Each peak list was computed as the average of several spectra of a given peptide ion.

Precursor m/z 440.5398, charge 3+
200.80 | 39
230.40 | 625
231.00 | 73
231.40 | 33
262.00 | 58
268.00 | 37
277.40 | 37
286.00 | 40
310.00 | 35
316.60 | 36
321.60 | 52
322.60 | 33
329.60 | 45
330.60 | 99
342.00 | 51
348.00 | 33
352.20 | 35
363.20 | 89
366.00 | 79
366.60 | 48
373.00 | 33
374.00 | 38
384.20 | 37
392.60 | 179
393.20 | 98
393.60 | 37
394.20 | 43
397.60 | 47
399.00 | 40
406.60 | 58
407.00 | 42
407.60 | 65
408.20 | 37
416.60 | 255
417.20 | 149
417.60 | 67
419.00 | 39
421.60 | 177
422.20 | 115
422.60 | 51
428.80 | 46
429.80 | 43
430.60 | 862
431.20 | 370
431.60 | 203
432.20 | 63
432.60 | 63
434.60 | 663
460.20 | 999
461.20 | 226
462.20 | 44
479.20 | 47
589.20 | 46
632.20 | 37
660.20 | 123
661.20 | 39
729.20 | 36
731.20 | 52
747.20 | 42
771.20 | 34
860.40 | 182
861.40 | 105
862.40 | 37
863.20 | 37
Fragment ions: 262.00 (y2) | 363.20 (y3) | 460.20 (y4) | 589.20 (y5) | 731.20 (b6) | 860.40 (b7) | 430.60 (b7(2+)) | 421.60 (b7-18(2+)) | 330.60 (y6(2+) or b5(2+)) | 660.20 (b5 or y6) | 434.60 (prec-18(3+)) | 461.20 (y4 iso1) | 861.40 (b7 iso1)
Best match: YHDIMAEPTSR (prob. 0.99)
Modified residues: none
Formula: C56H86N16O19S
Cleavages seen: 4 of 10
Order taken from the database: Y1-A6, S10-R11

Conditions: Taxon: Danio rerio. MS/MS fragmentation: CID. Fragment masses are of low resolution, good to about 0.5 m/z.